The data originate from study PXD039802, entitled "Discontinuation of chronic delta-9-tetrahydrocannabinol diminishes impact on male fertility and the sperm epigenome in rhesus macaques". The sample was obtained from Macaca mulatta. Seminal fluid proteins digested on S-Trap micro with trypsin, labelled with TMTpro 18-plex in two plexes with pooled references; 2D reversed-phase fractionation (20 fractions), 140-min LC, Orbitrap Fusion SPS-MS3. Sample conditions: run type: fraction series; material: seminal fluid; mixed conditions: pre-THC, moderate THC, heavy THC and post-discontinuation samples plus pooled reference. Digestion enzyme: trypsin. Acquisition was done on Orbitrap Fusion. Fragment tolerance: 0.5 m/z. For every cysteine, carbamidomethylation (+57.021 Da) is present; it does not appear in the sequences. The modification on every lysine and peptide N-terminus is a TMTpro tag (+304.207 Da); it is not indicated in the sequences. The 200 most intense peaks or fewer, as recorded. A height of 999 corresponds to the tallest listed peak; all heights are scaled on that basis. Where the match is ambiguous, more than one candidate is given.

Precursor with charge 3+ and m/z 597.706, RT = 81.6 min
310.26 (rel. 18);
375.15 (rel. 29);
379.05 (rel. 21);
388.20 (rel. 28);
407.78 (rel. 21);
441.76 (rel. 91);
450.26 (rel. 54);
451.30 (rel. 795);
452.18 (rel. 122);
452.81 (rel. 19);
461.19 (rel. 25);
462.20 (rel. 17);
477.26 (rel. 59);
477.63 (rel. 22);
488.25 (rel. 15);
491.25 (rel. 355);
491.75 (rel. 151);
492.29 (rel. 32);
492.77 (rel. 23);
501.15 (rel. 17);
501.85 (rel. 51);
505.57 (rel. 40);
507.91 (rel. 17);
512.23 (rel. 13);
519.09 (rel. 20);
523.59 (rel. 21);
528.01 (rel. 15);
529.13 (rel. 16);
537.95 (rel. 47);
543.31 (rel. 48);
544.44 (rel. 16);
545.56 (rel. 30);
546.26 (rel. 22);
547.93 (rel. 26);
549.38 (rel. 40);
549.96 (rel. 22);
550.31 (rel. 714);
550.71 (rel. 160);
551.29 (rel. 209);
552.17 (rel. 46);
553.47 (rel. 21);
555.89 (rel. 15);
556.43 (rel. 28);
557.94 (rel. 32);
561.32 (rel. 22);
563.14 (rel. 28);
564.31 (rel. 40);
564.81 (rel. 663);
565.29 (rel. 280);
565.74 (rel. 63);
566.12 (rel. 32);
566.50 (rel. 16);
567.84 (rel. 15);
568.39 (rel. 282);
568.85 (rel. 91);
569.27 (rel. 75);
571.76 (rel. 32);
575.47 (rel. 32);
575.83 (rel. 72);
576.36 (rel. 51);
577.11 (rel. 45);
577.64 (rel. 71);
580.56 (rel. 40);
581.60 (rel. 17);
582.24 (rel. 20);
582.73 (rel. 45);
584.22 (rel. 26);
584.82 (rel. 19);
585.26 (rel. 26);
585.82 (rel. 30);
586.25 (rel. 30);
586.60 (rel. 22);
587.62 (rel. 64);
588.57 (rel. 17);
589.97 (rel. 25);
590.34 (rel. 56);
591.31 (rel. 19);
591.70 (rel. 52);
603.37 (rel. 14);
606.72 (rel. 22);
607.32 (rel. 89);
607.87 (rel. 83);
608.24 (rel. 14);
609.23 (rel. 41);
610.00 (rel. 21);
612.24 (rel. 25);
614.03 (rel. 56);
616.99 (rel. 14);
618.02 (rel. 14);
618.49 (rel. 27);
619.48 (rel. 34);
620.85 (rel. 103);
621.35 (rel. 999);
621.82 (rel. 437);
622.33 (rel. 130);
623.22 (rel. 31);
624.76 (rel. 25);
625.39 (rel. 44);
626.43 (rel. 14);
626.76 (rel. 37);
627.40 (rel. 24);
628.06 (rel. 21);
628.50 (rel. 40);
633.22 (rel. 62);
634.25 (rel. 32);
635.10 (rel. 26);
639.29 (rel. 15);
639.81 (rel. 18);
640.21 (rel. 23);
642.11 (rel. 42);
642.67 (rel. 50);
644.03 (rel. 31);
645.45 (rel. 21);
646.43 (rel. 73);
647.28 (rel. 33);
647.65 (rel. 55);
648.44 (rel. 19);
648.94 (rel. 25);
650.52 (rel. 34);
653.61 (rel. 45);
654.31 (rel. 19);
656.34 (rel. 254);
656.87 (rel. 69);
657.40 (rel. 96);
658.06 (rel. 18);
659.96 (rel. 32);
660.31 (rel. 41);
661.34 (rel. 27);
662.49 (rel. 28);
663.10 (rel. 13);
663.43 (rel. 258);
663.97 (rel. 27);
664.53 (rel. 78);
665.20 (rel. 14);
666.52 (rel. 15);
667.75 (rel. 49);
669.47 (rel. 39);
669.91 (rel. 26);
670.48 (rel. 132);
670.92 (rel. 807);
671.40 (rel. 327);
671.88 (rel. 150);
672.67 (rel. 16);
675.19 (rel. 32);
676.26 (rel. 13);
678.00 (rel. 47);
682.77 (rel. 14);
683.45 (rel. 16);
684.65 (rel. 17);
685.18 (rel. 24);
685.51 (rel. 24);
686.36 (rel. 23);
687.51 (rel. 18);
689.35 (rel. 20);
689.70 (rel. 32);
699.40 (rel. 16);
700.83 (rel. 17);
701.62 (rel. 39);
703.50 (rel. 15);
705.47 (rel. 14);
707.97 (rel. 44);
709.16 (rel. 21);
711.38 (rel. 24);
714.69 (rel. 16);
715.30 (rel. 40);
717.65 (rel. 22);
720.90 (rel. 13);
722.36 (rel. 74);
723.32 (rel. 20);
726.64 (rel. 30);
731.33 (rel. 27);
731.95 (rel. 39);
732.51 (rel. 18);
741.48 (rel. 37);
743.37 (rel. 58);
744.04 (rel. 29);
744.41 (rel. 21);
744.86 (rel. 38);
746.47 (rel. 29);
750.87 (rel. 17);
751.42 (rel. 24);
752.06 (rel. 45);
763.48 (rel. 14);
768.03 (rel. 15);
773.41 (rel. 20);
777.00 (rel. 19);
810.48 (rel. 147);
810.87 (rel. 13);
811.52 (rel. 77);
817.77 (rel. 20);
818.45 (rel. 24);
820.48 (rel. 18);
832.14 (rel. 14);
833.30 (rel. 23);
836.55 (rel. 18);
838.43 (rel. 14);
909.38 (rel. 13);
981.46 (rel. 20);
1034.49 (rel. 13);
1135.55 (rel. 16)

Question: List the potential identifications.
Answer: THLPEVFLVK
Confidence in the match: 0.99

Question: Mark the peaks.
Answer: b8++ at 621.35 | b9++ at 670.92 | y1+ at 451.30 | y2+ at 550.31 | b7++ at 564.81 | b6++ at 491.25 | y7++ at 568.39 | y3+ at 663.43 | b3+ at 656.34 | y4+ at 810.48 | y1+ M+1 at 452.18 | b5++ at 441.76 | b2+ at 543.31 | b2+ M+1 at 544.44

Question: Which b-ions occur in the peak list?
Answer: b2, b3, b5, b6, b7, b8 and b9.

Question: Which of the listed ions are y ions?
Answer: y1, y2, y3, y4 and y7.

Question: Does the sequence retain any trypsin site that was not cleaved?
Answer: Missed sites: 0.